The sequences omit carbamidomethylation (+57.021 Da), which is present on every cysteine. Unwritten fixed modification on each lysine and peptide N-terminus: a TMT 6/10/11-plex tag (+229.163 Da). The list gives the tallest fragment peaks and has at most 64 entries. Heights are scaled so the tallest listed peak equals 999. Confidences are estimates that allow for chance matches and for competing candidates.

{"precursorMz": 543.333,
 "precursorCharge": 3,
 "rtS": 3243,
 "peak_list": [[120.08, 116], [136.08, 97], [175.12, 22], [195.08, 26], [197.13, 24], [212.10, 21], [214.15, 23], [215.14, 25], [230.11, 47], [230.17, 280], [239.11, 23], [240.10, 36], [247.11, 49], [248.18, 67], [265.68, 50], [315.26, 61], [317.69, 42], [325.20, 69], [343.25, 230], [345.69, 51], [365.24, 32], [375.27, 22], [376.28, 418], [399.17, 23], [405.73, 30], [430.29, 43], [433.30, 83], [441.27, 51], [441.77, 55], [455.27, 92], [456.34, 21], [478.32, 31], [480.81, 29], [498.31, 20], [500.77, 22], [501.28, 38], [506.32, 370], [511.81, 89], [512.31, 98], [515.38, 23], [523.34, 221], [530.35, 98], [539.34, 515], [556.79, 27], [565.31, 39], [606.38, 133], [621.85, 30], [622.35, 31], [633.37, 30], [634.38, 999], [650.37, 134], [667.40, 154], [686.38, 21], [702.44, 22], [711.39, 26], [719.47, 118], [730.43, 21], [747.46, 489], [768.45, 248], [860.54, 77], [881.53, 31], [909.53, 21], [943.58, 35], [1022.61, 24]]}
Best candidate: LYQLLTQYK
Confidence in the match: 0.99
Calculated mass: 1626.9751 Da
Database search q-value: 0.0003
Protein's organism: Rattus norvegicus
Annotation: y1 +K (376.28), y2 +Y (539.34), y3 +Q (667.40), y4 +T (768.45), y5 +L (881.53), y5^2 (441.27), b1 +L (343.25), b2 +Y (506.32), b3 +Q (634.38), b4 +L (747.46), b5 +L (860.54), y3-17 (650.37), b4-17 (730.43), b6-18 (943.58), a1 (315.26), a2 (478.32), a3 (606.38), a4 (719.47), internal-LT-18 (197.13), internal-TQ-18 (212.10), internal-LT (215.14), internal-TQ (230.11), Y immonium (136.08), whole tag (230.17), y5^2 13C (441.77)

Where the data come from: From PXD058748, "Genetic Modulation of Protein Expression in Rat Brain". The material is from Rattus norvegicus. Sample details: material: whole brain. For digestion, trypsin was used. These are HCD spectra acquired on Orbitrap Fusion.